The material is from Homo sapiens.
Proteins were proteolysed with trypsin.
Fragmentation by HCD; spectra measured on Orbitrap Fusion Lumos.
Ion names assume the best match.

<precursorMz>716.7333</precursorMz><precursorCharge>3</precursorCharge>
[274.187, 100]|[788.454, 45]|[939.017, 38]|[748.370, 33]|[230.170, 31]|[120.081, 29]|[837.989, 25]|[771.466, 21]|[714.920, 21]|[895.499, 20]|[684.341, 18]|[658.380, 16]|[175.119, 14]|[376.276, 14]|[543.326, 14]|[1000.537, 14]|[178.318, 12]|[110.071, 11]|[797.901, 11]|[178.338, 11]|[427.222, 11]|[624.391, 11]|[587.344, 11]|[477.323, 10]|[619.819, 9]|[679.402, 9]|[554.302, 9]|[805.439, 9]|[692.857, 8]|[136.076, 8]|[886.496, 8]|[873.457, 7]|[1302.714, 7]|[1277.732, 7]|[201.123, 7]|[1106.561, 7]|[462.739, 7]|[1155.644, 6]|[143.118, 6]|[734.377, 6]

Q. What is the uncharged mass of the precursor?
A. 2147.178 Da, found by subtracting 1.00728 from the m/z and multiplying the difference by 3.

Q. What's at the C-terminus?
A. Arginine, R.

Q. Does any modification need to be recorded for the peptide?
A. Yes, as follows: a TMT 6/10/11-plex tag on K9.

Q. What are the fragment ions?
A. 175.119: y1 +R, 274.187: y2 +V, 587.344: y5 +VVD, 658.380: y6 +A, 771.466: y7 +L, 886.496: y8 +D, 1000.537: y9 +N, 679.402: y10^2 +K(tmt), 714.920: y11^2 +A, 788.454: y12^2 +F, 837.989: y13^2 +V, 895.499: y14^2 +D, 939.017: y15^2 +S, 201.123: IS internal, 120.081: F immonium, 230.170: intact tag

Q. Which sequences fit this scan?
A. {"TGISDVFAK(tmt)NDLAVVDVR": "firm, 99%"}

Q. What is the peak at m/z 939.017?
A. It is y15^2 at m/z 939.017: the last 15 residues (SDVFAKNDLAVVDVR), charge 2+.